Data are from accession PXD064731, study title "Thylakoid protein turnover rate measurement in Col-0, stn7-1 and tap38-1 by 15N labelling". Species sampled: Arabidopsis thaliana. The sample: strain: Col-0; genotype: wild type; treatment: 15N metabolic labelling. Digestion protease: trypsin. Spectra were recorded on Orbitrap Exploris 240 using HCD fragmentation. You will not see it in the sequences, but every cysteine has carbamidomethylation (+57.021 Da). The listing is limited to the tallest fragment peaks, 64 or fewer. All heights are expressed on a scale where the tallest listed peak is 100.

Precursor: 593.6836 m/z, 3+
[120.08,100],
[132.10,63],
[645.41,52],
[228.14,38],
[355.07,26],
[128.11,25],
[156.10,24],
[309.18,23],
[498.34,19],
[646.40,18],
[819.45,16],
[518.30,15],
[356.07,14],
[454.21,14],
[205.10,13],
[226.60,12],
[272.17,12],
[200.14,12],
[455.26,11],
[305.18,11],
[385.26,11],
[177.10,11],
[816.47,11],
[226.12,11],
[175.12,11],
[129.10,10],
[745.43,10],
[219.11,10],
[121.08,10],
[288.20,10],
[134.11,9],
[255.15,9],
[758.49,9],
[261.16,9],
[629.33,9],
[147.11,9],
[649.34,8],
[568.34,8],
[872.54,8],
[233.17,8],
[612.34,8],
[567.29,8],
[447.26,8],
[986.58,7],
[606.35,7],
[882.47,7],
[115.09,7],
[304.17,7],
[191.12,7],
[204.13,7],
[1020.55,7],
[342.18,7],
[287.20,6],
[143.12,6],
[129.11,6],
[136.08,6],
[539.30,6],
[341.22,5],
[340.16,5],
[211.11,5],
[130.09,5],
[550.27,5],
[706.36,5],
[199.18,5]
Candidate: LNLNIPQNNIFLLPR
Confidence: confident
Other contenders: -
Modified residues: none
Chemical formula: C82H135N23O21
Calculated monoisotopic mass: 1778.0203 Da
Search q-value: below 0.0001
Observed mass: 1778.029 Da
Residues whose order the peaks leave open: L1-N2, P6-Q7
Ion assignments: {"175.12": "y1 +R", "272.17": "y2 +P", "385.26": "y3 +L", "498.34": "y4 +L", "645.41": "y5 +F", "758.49": "y6 +I", "872.54": "y7 +N", "986.58": "y8 +N", "606.35": "y10^2+ +PQ", "228.14": "b2 +LN", "341.22": "b3 +L", "455.26": "b4 +N", "568.34": "b5 +I", "255.15": "y2-NH3", "211.11": "b2-NH3", "200.14": "a2", "340.16": "int. PQN", "342.18": "int. NLN", "567.29": "int. PQNNI", "120.08": "Imm-F", "129.11": "Imm-R"}
Apparently also in the isolation window: LAM[Oxidation]VAFLGFAVQAAATGK (3+), giving y1 147.11, y2 204.13, y3 305.18, y5 447.26, y6 518.30, b6 649.34, y8 745.43, y11 1020.55